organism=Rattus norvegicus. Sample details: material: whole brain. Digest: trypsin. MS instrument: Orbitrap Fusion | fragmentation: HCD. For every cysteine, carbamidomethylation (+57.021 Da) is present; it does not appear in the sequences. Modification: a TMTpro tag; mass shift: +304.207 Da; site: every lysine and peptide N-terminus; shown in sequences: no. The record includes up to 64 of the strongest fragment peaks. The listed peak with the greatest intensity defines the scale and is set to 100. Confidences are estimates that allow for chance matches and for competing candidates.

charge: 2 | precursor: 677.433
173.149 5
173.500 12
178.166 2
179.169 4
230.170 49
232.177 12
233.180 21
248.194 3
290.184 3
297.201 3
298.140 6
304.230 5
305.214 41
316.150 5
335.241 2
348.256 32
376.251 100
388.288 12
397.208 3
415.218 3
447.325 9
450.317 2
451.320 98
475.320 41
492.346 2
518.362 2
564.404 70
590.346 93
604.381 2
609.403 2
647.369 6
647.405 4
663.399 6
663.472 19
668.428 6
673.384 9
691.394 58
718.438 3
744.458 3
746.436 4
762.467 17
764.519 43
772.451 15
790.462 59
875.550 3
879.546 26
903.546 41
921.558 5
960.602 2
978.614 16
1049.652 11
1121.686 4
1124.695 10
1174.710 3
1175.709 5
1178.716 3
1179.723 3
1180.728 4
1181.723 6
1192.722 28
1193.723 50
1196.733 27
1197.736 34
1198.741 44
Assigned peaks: 451.320 y1; 564.404 y2; 663.472 y3; 764.519 y4; 879.546 y5; 978.614 y6; 376.251 b1; 475.320 b2; 590.346 b3; 691.394 b4; 790.462 b5; 903.546 b6; 960.602 y6-H2O; 673.384 b4-H2O; 772.451 b5-H2O; 348.256 a1; 447.325 a2; 663.399 a4; 762.467 a5; 875.550 a6; 668.428 precursor-H2O++; 298.140 internal-VDT-H2O; 316.150 internal-VDT; 415.218 internal-VDTV; 305.214 cleaved tag
Peptide: AVDTVLK [99%]
Bond coverage: 6 of 6; From protein: Glycerophosphocholine cholinephosphodiesterase ENPP6 (Enpp6, B0BND0); Position in protein: 212-218; Neutral mass: 1352.851 Da